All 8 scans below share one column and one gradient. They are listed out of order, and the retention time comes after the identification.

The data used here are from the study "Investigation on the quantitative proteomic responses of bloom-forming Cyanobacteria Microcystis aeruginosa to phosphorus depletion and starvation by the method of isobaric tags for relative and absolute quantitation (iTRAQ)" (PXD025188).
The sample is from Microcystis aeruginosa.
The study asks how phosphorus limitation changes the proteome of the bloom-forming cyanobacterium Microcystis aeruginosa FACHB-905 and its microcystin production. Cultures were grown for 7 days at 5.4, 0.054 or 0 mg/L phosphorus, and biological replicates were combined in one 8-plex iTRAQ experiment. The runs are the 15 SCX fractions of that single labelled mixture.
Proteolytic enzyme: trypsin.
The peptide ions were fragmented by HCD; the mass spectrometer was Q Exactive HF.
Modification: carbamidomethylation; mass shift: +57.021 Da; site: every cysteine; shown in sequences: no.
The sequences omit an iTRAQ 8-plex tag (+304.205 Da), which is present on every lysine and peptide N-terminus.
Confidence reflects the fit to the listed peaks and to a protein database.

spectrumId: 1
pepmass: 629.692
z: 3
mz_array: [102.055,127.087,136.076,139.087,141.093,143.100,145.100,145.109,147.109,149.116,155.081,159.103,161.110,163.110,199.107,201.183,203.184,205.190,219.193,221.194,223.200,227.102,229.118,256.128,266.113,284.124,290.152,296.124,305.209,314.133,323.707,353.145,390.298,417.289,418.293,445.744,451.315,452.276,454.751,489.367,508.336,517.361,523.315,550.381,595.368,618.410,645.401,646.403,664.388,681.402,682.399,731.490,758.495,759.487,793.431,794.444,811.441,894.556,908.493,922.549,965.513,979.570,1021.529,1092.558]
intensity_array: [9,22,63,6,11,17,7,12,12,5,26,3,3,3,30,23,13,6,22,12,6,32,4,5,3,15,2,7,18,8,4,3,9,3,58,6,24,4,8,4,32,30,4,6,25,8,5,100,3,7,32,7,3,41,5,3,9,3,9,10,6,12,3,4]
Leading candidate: IVEIYGPESSGK (firm)
Annotation: {"y1": 451.315, "y2": 508.336, "y3": 595.368, "y4": 682.399, "y5": 811.441, "y6": 908.493, "y6(2+)": 454.751, "y7": 965.513, "b1": 418.293, "b2": 517.361, "b3": 646.403, "b4": 759.487, "b5": 922.549, "b6": 979.570, "y4-H2O": 664.388, "y5-H2O": 793.431, "y6-H2O(2+)": 445.744, "a1": 390.298, "a2": 489.367, "a3": 618.410, "a4": 731.490, "a5": 894.556, "int GP-CO": 127.087, "int GP": 155.081, "int PE-CO": 199.107, "int PE": 227.102, "int VE": 229.118, "int GPE-H2O": 266.113, "int GPE": 284.124, "int PES-H2O": 296.124, "int PES": 314.133, "E immonium": 102.055, "Y immonium": 136.076, "tag ion": 305.209}
tR = 27.4 min

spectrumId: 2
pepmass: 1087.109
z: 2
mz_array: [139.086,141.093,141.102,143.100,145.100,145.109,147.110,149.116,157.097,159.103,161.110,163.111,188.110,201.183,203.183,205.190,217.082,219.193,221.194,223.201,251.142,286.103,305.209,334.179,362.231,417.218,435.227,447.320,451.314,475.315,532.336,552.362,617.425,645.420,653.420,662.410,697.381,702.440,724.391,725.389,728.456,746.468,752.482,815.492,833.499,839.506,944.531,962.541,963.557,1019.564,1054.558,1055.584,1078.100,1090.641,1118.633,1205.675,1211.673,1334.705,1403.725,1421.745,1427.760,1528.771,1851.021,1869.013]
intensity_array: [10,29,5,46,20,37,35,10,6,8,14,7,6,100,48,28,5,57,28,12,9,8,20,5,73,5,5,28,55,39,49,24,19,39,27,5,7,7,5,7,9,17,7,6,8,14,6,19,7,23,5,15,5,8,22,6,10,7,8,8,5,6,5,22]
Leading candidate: GLGLTSEGVSESVTTK (firm)
Annotation: {"y1": 451.314, "y2": 552.362, "y4": 752.482, "y5": 839.506, "y7": 1055.584, "y9": 1211.673, "y11": 1427.760, "b1": 362.231, "b2": 475.315, "b3": 532.336, "b4": 645.420, "b5": 746.468, "b6": 833.499, "b7": 962.541, "b8": 1019.564, "b9": 1118.633, "b10": 1205.675, "b11": 1334.705, "b12": 1421.745, "b5-H2O": 728.456, "b6-H2O": 815.492, "b7-H2O": 944.531, "b12-H2O": 1403.725, "a2": 447.320, "a4": 617.425, "a9": 1090.641, "p-H2O(2+)": 1078.100, "int GV": 157.097, "int SE": 217.082, "tag ion": 305.209}
tR = 25.9 min

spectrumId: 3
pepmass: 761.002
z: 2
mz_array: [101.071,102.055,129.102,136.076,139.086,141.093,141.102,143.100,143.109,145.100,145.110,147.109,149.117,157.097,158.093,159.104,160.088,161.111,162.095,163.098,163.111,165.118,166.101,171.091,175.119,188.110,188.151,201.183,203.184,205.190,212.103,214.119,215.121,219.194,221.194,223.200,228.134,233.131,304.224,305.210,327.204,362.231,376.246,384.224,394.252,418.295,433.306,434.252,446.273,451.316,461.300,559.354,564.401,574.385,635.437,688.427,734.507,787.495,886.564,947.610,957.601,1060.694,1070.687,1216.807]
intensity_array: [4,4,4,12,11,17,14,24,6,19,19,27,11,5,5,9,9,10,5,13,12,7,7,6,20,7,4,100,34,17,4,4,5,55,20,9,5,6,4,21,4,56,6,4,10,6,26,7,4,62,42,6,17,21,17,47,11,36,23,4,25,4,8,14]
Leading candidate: GVLNVVAIK (firm)
Annotation: {"y1": 451.316, "y2": 564.401, "y3": 635.437, "y4": 734.507, "y6": 947.610, "y7": 1060.694, "b1": 362.231, "b2": 461.300, "b3": 574.385, "b4": 688.427, "b5": 787.495, "b6": 886.564, "b7": 957.601, "b8": 1070.687, "a2": 433.306, "int VLN": 327.204, "int NVVA": 384.224, "tag ion": 305.210}
tR = 29.7 min

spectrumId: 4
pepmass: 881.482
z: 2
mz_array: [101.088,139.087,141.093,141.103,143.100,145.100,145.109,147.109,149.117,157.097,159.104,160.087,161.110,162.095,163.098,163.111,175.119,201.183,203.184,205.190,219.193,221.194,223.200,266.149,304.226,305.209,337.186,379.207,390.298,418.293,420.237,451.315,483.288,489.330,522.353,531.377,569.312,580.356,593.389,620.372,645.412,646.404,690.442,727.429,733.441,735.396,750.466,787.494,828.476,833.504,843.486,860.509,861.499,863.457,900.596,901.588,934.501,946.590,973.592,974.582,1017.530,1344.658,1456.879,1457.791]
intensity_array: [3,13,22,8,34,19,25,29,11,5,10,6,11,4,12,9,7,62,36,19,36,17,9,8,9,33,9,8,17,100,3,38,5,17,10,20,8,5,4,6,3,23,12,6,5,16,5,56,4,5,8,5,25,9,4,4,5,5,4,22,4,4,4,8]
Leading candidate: IAMDQATFEK (firm)
Annotation: {"y1": 451.315, "y2": 580.356, "y3": 727.429, "y4": 828.476, "y9": 1344.658, "b1": 418.293, "b2": 489.330, "b3": 620.372, "b4": 735.396, "b5": 863.457, "b6": 934.501, "b7-H2O": 1017.530, "a1": 390.298, "tag ion": 305.209}
tR = 26.4 min

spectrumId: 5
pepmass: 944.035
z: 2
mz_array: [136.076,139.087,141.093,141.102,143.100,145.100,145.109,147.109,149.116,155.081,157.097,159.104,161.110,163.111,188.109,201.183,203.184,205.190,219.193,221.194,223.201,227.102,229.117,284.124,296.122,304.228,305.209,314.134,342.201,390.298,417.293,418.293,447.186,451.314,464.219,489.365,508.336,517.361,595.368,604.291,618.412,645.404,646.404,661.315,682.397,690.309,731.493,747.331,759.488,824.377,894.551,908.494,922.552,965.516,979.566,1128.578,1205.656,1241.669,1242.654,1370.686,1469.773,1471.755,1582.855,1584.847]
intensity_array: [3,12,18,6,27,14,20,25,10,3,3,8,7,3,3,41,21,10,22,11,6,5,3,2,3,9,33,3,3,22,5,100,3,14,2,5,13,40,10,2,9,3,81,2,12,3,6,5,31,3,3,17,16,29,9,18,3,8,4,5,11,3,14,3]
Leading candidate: IVEIYGPESSGK (firm)
Annotation: {"y1": 451.314, "y2": 508.336, "y3": 595.368, "y4": 682.397, "y6": 908.494, "y7": 965.516, "y8": 1128.578, "y9": 1241.669, "y10": 1370.686, "y11": 1469.773, "b1": 418.293, "b2": 517.361, "b3": 646.404, "b4": 759.488, "b5": 922.552, "b6": 979.566, "b8": 1205.656, "a1": 390.298, "a2": 489.365, "a3": 618.412, "a4": 731.493, "a5": 894.551, "int GP": 155.081, "int PE": 227.102, "int VE": 229.117, "int GPE": 284.124, "int PES-H2O": 296.122, "int PES": 314.134, "int VEI": 342.201, "int YGPE": 447.186, "Y immonium": 136.076, "tag ion": 305.209}
tR = 27.5 min

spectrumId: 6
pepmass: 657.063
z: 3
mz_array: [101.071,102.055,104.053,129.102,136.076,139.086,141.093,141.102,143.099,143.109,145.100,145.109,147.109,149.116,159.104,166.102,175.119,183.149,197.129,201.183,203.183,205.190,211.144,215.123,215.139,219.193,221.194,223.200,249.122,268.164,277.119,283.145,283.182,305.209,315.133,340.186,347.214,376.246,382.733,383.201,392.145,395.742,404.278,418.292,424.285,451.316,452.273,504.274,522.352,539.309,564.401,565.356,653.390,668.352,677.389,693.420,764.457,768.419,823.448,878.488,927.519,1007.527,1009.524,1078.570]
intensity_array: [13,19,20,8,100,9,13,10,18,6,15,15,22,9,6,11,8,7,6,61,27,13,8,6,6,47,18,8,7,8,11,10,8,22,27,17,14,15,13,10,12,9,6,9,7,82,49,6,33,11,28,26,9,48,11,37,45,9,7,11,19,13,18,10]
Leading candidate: AYEPLEALTLLK (firm)
Annotation: {"y1": 451.316, "y2": 564.401, "b1": 376.246, "b2": 539.309, "b3": 668.352, "b5": 878.488, "b6": 1007.527, "b7": 1078.570, "int EPL": 340.186, "E immonium": 102.055, "Y immonium": 136.076, "tag ion": 305.209}
tR = 46.1 min

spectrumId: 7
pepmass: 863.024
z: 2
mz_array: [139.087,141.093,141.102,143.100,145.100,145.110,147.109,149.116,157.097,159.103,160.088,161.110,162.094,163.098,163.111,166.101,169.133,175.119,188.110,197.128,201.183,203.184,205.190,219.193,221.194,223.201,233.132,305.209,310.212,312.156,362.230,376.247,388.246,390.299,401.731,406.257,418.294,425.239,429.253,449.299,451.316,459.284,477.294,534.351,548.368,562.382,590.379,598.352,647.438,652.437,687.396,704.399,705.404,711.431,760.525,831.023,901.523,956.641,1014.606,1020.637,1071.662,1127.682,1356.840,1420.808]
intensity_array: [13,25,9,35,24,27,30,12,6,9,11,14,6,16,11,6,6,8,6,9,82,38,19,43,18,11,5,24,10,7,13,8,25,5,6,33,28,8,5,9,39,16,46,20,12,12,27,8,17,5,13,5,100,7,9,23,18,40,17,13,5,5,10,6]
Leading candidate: TAIDPVIIM[Oxidation]K (firm)
Annotation: {"y1": 451.316, "y2": 598.352, "y3": 711.431, "y6": 1020.637, "b1": 406.257, "b2": 477.294, "b3": 590.379, "b4": 705.404, "b6": 901.523, "b7": 1014.606, "b8": 1127.682, "y2-CH4SO": 534.351, "y3-CH4SO": 647.438, "y6-CH4SO": 956.641, "y7-CH4SO": 1071.662, "b2-H2O": 459.284, "b4-H2O": 687.396, "a2": 449.299, "a3": 562.382, "p-CH4SO(2+)": 831.023, "int PVI": 310.212, "int DPV": 312.156, "int IDPV": 425.239, "tag ion": 305.209}
tR = 27.1 min

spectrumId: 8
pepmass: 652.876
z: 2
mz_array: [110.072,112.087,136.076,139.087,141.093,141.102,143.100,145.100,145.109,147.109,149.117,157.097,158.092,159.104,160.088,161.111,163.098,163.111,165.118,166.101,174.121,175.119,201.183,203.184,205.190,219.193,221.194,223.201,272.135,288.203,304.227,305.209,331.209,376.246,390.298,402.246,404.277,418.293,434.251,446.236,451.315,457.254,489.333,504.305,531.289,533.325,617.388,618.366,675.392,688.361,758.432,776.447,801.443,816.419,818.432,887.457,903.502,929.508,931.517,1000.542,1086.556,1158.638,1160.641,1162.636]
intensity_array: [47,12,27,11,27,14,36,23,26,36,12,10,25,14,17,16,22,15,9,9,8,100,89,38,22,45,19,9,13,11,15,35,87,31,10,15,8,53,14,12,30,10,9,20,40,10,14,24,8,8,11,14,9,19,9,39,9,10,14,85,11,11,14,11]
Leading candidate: AQIIEDGVR (firm)
Annotation: {"y1": 175.119, "y3": 331.209, "y4": 446.236, "y6": 688.361, "y7": 801.443, "y8": 929.508, "b1": 376.246, "b2": 504.305, "b3": 617.388, "y1-NH3": 158.092, "R-NH3 immonium": 112.087}
tR = 25.7 min